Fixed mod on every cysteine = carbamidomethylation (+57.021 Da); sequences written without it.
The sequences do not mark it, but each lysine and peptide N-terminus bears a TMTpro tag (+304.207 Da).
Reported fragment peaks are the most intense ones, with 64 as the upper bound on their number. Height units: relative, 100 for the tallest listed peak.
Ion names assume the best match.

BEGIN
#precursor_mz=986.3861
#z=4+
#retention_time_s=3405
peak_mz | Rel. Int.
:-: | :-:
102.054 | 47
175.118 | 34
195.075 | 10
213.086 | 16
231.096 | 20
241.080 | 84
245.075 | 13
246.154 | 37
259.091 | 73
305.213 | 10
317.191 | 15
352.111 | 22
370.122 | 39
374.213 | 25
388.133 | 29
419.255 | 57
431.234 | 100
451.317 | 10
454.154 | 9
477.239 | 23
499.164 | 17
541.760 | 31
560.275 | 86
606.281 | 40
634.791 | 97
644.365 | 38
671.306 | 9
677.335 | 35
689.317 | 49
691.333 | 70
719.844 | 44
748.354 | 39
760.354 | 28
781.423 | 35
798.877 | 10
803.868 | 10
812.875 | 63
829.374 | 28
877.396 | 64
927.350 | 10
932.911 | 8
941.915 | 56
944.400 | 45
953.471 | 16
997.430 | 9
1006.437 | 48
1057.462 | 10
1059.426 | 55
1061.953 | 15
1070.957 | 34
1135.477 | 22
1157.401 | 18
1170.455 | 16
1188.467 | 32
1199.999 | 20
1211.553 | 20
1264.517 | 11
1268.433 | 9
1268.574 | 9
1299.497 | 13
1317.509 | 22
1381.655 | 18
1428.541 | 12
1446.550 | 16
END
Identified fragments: 102.05 (imm(E)); 175.12 (y1); 231.10 (int(EE-CO)); 241.08 (int(EE-H2O)); 245.08 (int(DE)); 246.15 (y2); 259.09 (int(EE)); 305.21 (whole tag); 317.19 (y3); 370.12 (int(EEE-H2O)); 374.21 (y4); 388.13 (int(EEE)); 419.26 (b1); 431.23 (y5); 477.24 (b6 2+); 541.76 (b7 2+); 560.28 (y6); 606.28 (b8 2+); 634.79 (b9 2+); 644.37 (b3); 671.31 (y7-H2O); 689.32 (y7); 691.33 (b10 2+); 719.84 (b11 2+); 748.35 (b12 2+); 760.35 (y8); 781.42 (b4); 803.87 (b13-H2O 2+); 812.88 (b13 2+); 829.37 (y9-H3PO4); 877.40 (b14 2+); 927.35 (y9); 932.91 (b15-H2O 2+); 941.92 (b15 2+); 944.40 (y10-H3PO4); 953.47 (b6); 997.43 (b16-H2O 2+); 1006.44 (b16 2+); 1059.43 (y11-H3PO4); 1061.95 (b17-H2O 2+); 1070.96 (b17 2+); 1135.48 (b18 2+); 1157.40 (y11); 1188.47 (y12-H3PO4); 1200.00 (b19 2+); 1211.55 (b8); 1264.52 (b20 2+); 1268.43 (y12-H2O); 1268.57 (b9); 1317.51 (y13-H3PO4); 1381.66 (b10); 1446.55 (y14-H3PO4)
Ranked matches:
- NPQHGDEEGLGGEEEEEEEEEEDDS[Phospho]AEEGGAAR (99%)
Molecular formula: C146[13C]7H230N41[15N]2O77P
Theoretical neutral mass: 3941.5317 Da
Intensity explained: 91%

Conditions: The protease used was trypsin. The fragmentation method was HCD.